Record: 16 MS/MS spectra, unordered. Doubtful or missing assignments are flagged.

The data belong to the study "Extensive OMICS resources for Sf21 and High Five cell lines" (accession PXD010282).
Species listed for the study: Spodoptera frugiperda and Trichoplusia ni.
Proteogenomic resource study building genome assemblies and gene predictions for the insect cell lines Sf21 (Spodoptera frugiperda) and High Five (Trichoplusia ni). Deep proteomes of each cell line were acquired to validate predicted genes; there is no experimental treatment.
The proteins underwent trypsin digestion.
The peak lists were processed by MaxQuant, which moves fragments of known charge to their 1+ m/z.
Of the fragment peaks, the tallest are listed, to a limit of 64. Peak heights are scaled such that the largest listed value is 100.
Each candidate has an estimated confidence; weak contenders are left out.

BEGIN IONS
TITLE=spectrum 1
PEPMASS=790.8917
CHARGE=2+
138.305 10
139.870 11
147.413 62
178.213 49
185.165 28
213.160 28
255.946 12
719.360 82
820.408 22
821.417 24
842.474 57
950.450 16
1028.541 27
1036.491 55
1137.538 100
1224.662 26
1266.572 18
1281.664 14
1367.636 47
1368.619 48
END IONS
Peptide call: VLTETSETPHFYR isolated at M+1 [99%]
Chemical formula: C71H106N18O23
Monoisotopic mass: 1578.7678 Da
Peak annotations: 719.360 (y5), 820.408 (y6), 1036.491 (y8), 1137.538 (y9), 1266.572 (y10), 1367.636 (y11), 213.160 (b2), 185.165 (a2), 821.417 (y6 iso1)

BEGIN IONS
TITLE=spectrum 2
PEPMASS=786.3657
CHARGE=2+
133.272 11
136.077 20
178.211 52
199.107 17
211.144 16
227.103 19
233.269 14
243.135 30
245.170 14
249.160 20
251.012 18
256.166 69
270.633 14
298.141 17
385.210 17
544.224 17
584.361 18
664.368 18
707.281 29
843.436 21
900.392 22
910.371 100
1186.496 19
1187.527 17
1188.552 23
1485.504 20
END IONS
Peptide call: AALEYLGSFDHYAN isolated at M+1 [60%]; else other [40%]
Peak annotations: 910.371 (y8), 1186.496 (y10), 256.166 (b3), 385.210 (b4), 136.077 (imm Y)

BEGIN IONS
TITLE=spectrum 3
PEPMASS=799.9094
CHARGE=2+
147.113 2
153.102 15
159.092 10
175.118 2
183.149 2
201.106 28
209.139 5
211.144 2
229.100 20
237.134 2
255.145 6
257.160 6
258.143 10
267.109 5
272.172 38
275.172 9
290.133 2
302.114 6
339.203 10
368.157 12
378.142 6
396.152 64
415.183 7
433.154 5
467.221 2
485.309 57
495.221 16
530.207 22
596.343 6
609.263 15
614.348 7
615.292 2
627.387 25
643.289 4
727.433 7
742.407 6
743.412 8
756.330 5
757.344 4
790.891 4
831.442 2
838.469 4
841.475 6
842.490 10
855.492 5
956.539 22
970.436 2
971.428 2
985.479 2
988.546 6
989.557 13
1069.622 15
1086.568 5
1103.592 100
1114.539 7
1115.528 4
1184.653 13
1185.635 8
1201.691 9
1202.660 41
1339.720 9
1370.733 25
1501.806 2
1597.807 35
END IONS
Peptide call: PMWDLTQLEPIQK [90%]
Chemical formula: C73H115N17O21S
Monoisotopic mass: 1597.8174 Da
Peak annotations: 147.113 (y1), 275.172 (y2), 485.309 (y4), 614.348 (y5), 727.433 (y6), 855.492 (y7), 956.539 (y8), 1069.622 (y9), 1184.653 (y10), 1370.733 (y11), 229.100 (b2), 415.183 (b3), 530.207 (b4), 643.289 (b5), 985.479 (b8), 257.160 (y2-H2O), 258.143 (y2-NH3), 596.343 (y5-H2O), 838.469 (y7-NH3), 201.106 (a2), 615.292 (a5), 339.203 (internal-PIQ), 433.154 (internal-MWD), 159.092 (imm W)

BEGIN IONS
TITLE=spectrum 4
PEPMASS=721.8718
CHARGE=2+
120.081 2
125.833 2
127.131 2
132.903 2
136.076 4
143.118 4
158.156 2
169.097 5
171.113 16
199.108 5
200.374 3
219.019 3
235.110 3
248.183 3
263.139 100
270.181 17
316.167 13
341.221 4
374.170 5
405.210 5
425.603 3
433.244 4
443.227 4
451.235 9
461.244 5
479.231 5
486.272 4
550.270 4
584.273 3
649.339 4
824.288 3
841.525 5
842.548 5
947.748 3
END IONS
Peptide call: AVVYAPAFYPTPF [80%]; else other [20%]
Peak annotations: 263.139 (y2), 461.244 (y4), 171.113 (b2), 270.181 (b3), 433.244 (b4), 443.227 (y4-H2O), 486.272 (b5-H2O), 143.118 (a2), 169.097 (internal-AP), 199.108 (internal-PT), 235.110 (internal-YA), 316.167 (internal-PAF), 479.231 (internal-PAFY), 120.081 (imm F), 136.076 (imm Y)

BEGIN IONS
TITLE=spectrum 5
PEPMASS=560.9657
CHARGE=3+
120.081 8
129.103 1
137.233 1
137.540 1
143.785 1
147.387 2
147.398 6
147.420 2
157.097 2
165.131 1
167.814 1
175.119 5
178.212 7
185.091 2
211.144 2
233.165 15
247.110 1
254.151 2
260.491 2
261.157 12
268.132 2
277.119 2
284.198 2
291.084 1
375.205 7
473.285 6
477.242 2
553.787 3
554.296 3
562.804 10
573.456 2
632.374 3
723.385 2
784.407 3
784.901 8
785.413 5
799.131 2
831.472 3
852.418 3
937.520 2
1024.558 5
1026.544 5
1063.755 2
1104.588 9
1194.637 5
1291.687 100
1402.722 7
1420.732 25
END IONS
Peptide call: IFEPAPPNRAN(deam)GAIGR [70%]; else IFEPAPPN(deam)RANGAIGR [10%]; else other [20%]
Positional isomers that this scan does not fully resolve.
Peak annotations (first sequence): 175.119 (y1), 473.285 (y5), 1026.544 (y10), 1194.637 (y12), 1291.687 (y13), 1420.732 (y14), 784.407 (y15²⁺), 261.157 (b2), 553.787 (y11-NH3²⁺), 1402.722 (y14-H2O), 233.165 (a2), 277.119 (internal-FE), 120.081 (imm F)

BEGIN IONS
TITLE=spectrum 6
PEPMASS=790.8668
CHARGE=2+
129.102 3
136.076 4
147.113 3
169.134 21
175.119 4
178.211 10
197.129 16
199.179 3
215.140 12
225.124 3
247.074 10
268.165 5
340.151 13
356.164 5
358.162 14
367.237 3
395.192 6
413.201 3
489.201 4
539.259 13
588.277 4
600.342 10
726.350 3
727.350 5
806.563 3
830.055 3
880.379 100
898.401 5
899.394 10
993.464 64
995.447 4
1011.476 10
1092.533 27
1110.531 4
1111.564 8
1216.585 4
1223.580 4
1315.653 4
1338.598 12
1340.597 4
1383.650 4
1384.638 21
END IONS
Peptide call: EIDMVLPEN(deam)SYNR [95%]
Chemical formula: C67H105N17O25S
Monoisotopic mass: 1579.7188 Da
Peak annotations: 175.119 (y1), 539.259 (y4), 880.379 (y7), 993.464 (y8), 1092.533 (y9), 1223.580 (y10), 1338.598 (y11), 726.350 (y12²⁺), 358.162 (b3), 489.201 (b4), 588.277 (b5), 225.124 (b2-H2O), 340.151 (b3-H2O), 215.140 (a2), 247.074 (internal-DM), 136.076 (imm Y)

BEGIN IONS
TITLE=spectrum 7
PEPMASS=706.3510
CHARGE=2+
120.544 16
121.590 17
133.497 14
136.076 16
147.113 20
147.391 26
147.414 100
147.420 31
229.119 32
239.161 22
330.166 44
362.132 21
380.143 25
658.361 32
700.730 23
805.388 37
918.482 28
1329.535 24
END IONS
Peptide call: LDTYLM(ox)TTHTAK isolated at M+1 [98%]
Chemical formula: C61H99N15O21S
Monoisotopic mass: 1409.6861 Da
Peak annotations: 147.113 (y1), 805.388 (y7), 229.119 (b2), 330.166 (b3), 362.132 (internal-DTY-H2O), 380.143 (internal-DTY), 136.076 (imm Y)

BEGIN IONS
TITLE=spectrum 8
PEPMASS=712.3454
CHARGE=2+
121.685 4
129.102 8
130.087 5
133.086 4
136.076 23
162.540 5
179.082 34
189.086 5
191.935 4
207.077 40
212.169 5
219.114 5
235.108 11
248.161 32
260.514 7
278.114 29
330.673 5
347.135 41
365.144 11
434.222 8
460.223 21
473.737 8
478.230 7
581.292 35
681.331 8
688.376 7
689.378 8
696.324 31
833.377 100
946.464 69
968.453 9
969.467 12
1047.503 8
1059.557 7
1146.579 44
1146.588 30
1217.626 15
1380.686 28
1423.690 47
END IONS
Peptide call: (carb)-YASLIHDFGETK [90%]
Chemical formula: C64H94N16O21
Monoisotopic mass: 1422.6779 Da
Peak annotations: 248.161 (y2), 434.222 (y4), 581.292 (y5), 696.324 (y6), 833.377 (y7), 946.464 (y8), 473.737 (y8²⁺), 1059.557 (y9), 1146.579 (y10), 1217.626 (y11), 207.077 (b1), 278.114 (b2), 365.144 (b3), 478.230 (b4), 1047.503 (b9), 129.102 (y1-H2O), 130.087 (y1-NH3), 347.135 (b3-H2O), 460.223 (b4-H2O), 179.082 (a1), 1423.690 (p), 136.076 (imm Y)

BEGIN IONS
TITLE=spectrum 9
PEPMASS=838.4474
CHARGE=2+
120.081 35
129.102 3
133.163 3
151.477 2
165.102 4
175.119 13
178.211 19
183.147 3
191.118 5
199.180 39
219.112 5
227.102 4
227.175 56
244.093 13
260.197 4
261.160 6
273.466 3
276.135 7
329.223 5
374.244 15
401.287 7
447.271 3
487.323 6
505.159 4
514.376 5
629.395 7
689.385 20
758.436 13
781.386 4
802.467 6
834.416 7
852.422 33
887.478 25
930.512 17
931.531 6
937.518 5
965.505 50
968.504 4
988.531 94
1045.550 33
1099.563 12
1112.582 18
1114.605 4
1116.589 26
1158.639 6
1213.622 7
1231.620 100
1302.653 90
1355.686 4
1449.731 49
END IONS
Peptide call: LLFAN(deam)QTEEDILLR [99%]
Chemical formula: C75H122N18O25
Monoisotopic mass: 1674.8829 Da
Peak annotations: 175.119 (y1), 401.287 (y3), 514.376 (y4), 629.395 (y5), 758.436 (y6), 887.478 (y7), 988.531 (y8), 1116.589 (y9), 1231.620 (y10), 1302.653 (y11), 1449.731 (y12), 227.175 (b2), 374.244 (b3), 1099.563 (y9-NH3), 199.180 (a2), 191.118 (internal-FA-CO), 219.112 (internal-FA), 244.093 (internal-N(deam)Q), 261.160 (internal-LF), 120.081 (imm F)

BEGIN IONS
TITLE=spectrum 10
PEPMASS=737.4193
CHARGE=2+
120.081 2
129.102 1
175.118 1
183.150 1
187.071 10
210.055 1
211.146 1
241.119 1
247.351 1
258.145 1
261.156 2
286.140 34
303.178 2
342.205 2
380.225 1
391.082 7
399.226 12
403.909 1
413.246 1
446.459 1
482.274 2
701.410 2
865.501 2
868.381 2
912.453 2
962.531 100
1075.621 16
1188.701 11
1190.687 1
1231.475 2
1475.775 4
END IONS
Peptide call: DAVLLPIQ(deam)VTFTR [80%]; else other [20%]
Peak annotations: 175.118 (y1), 962.531 (y8), 1075.621 (y9), 1188.701 (y10), 187.071 (b2), 286.140 (b3), 399.226 (b4), 258.145 (a3), 183.150 (internal-LP-CO), 211.146 (internal-LP), 342.205 (internal-IQ(deam)V), 120.081 (imm F)

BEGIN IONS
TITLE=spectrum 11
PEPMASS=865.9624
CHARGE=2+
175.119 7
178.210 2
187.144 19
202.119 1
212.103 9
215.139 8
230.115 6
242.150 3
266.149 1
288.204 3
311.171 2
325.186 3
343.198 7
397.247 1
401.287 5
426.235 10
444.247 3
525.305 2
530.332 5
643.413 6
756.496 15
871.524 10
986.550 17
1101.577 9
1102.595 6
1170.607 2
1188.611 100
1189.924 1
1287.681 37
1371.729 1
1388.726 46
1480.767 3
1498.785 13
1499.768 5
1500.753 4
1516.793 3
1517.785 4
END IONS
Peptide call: TLQTVSDDDLLELIR [99%]
Chemical formula: C74H127N19O28
Monoisotopic mass: 1729.9098 Da
Termini: one end was not made by the enzyme
Peak annotations: 175.119 (y1), 288.204 (y2), 401.287 (y3), 530.332 (y4), 643.413 (y5), 756.496 (y6), 871.524 (y7), 986.550 (y8), 1101.577 (y9), 1188.611 (y10), 1287.681 (y11), 1388.726 (y12), 1516.793 (y13), 215.139 (b2), 343.198 (b3), 444.247 (b4), 1170.607 (y10-H2O), 1498.785 (y13-H2O), 1499.768 (y13-NH3), 325.186 (b3-H2O), 426.235 (b4-H2O), 525.305 (b5-H2O), 187.144 (a2), 202.119 (internal-QT-CO), 212.103 (internal-QT-H2O), 230.115 (internal-QT), 242.150 (internal-LQ), 1517.785 (y13 iso1)

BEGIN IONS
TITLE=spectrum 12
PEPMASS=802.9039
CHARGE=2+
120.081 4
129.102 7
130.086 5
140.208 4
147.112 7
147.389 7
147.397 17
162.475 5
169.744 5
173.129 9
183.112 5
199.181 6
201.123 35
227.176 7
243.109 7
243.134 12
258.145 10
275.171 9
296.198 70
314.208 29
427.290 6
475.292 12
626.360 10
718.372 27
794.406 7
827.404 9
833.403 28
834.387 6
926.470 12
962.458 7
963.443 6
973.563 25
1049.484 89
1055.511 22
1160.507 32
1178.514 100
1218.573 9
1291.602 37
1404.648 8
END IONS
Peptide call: ISLLESEN(deam)ENSIQK [90%]; else ISLLESENEN(deam)SIQK [5%]
Positional isomers that this scan does not fully resolve.
Chemical formula: C67H113N17O28
Monoisotopic mass: 1603.7941 Da
Peak annotations (first sequence): 147.112 (y1), 275.171 (y2), 475.292 (y4), 718.372 (y6), 833.403 (y7), 1049.484 (y9), 1178.514 (y10), 1291.602 (y11), 201.123 (b2), 314.208 (b3), 427.290 (b4), 129.102 (y1-H2O), 130.086 (y1-NH3), 258.145 (y2-NH3), 1160.507 (y10-H2O), 183.112 (b2-H2O), 296.198 (b3-H2O), 173.129 (a2), 199.181 (internal-LL-CO), 227.176 (internal-LL), 243.134 (internal-LE)

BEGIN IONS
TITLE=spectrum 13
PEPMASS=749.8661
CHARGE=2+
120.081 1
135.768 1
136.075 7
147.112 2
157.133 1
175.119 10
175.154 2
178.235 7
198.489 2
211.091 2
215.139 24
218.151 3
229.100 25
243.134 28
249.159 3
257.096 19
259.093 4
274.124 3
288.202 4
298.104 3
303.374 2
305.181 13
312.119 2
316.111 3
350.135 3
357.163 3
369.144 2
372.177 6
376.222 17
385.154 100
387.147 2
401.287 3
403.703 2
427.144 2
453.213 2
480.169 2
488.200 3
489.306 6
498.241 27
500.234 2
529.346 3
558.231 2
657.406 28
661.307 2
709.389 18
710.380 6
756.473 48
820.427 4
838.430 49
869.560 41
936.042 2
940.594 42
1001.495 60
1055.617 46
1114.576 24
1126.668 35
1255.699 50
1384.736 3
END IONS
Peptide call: C(pyrocam)IQLYEGYIASAK [75%]; else other [25%]
Peak annotations: 147.112 (y1), 218.151 (y2), 305.181 (y3), 376.222 (y4), 489.306 (y5), 709.389 (y7), 838.430 (y8), 1001.495 (y9), 1114.576 (y10), 257.096 (b2), 385.154 (b3), 498.241 (b4), 661.307 (b5), 820.427 (y8-H2O), 229.100 (a2), 357.163 (a3), 350.135 (internal-YEG), 136.075 (imm Y)

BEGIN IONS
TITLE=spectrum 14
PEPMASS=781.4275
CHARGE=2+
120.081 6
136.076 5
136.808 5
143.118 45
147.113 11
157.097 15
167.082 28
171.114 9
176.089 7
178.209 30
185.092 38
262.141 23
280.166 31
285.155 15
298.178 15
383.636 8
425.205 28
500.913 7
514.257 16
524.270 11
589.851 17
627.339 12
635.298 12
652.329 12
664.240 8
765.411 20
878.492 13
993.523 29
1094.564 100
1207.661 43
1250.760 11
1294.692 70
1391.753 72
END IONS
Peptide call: GLPSLTDIIQVYN(deam)K [99%]
Chemical formula: C71H116N16O23
Monoisotopic mass: 1560.8399 Da
Peak annotations: 147.113 (y1), 262.141 (y2), 425.205 (y3), 524.270 (y4), 652.329 (y5), 765.411 (y6), 878.492 (y7), 993.523 (y8), 1094.564 (y9), 1207.661 (y10), 1294.692 (y11), 1391.753 (y12), 171.114 (b2), 635.298 (y5-NH3), 143.118 (a2), 157.097 (internal-PS-CO), 167.082 (internal-PS-H2O), 185.092 (internal-PS), 280.166 (internal-LPS-H2O), 298.178 (internal-LPS), 627.339 (internal-PSLTDI), 136.076 (imm Y)

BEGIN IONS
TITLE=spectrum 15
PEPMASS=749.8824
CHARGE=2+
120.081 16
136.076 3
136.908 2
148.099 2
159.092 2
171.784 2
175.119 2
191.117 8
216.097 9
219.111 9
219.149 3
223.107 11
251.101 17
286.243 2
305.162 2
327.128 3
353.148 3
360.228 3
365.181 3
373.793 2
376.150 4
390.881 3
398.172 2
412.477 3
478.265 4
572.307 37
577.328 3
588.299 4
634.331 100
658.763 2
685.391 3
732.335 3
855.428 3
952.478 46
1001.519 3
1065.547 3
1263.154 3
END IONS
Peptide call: AFSQLPYDVLW(diox)K [70%]; else other [30%]
Peak annotations: 365.181 (y2), 478.265 (y3), 577.328 (y4), 855.428 (y6), 952.478 (y7), 1065.547 (y8), 219.111 (b2), 588.299 (y9-H2O²⁺), 191.117 (a2), 376.150 (internal-PYD), 120.081 (imm F), 136.076 (imm Y), 159.092 (imm W)

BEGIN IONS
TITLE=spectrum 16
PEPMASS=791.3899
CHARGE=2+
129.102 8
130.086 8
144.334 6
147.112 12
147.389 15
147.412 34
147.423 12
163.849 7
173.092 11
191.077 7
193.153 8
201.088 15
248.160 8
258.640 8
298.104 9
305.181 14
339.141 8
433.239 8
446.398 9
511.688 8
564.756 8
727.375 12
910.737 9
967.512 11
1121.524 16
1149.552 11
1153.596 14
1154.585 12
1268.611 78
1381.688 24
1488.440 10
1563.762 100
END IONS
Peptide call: EAIDDAQLATVQGTK + a sodium ion in place of a proton (+21.982 Da) (site open) [90%]
Peak annotations: 147.112 (y1), 248.160 (y2), 305.181 (y3), 433.239 (y4), 1153.596 (y11), 1268.611 (y12), 1381.688 (y13), 201.088 (b2), 1149.552 (b11), 129.102 (y1-H2O), 130.086 (y1-NH3), 173.092 (a2)